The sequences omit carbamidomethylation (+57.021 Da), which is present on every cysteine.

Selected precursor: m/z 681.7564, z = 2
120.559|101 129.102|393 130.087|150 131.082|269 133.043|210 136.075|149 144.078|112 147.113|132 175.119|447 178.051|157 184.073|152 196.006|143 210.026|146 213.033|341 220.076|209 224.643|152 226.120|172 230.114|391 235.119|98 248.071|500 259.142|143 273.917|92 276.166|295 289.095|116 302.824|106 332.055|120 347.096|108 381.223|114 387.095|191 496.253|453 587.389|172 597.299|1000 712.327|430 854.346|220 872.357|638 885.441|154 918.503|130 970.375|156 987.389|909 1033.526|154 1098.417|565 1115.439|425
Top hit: SCQDCDTGYTR [confident]
PTMs: only the fixed ones
Elemental formula: C51H79N17O23S2
Theoretical neutral mass: 1361.4976 Da
Precursor error: +0.5 ppm
Explained intensity: 60%
Backbone bonds with an ion: 8 of 10
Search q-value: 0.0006
Protein: Basement membrane-specific heparan sulfate proteoglycan core protein (HSPG2, P98160)
Protein positions: 1136-1146
Termini: one end was not made by the enzyme
Peaks accounted for: {"immonium C(cam)": 133.04, "immonium Y": 136.08, "y1": 175.12, "a2": 220.08, "b2": 248.07, "y2-NH3": 259.14, "y2": 276.17, "internal CQ": 289.10, "y4": 496.25, "y5": 597.30, "y6": 712.33, "y7-H2O": 854.35, "y7": 872.36, "y8": 987.39, "y9-NH3": 1098.42, "y9": 1115.44}

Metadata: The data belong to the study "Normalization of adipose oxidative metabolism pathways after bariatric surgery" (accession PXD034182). Material from Homo sapiens was analysed. Tissue lysed in 1% sodium deoxycholate, top-12 serum protein depletion, reduction, alkylation, trypsin in-solution digestion, C18 desalting; nanoLC (Easy-nLC1200, C18) coupled to Q Exactive HF, label-free DDA. Conditions of this sample: material: subcutaneous abdominal adipose tissue; clinical group: morbid obesity; time: baseline (at surgery). Digestion: trypsin. Mass spectrometer: Q Exactive HF. Fragmentation method: HCD.